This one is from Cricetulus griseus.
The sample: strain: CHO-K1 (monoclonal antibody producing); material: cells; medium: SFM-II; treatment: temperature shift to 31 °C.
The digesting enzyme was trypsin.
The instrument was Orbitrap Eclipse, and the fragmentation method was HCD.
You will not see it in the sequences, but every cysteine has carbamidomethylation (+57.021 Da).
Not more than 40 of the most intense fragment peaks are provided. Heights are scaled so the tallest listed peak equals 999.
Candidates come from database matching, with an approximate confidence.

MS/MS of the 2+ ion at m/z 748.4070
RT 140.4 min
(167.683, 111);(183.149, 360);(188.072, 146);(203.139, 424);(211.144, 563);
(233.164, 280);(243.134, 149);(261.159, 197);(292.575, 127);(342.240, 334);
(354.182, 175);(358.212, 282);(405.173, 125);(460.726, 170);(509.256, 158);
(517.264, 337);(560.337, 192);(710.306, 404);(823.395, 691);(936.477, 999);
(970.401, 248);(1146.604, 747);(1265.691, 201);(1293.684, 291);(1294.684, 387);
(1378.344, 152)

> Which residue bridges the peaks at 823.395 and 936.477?
The observed gap, 113.082, agrees with the residue mass of leucine or isoleucine (L/I), 113.084.

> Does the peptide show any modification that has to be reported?
No modification to report.

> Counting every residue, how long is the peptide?
It has 13 residues.

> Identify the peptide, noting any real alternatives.
* DNTIEHLLPLFLA | 99%

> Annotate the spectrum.
183.149 int. LP-CO | 203.139 y2 | 211.144 int. LP | 233.164 int. LF-CO | 243.134 int. IE | 261.159 int. LF | 358.212 int. PLF | 517.264 b9(2+) | 560.337 y5 | 710.306 b6 | 823.395 b7 | 936.477 b8 | 1146.604 b10 | 1265.691 a11 | 1293.684 b11 | 1294.684 b11+i

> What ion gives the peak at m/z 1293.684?
The annotation at m/z 1293.684 is b11, which stands for the first 11 residues (DNTIEHLLPLF), charge 1+.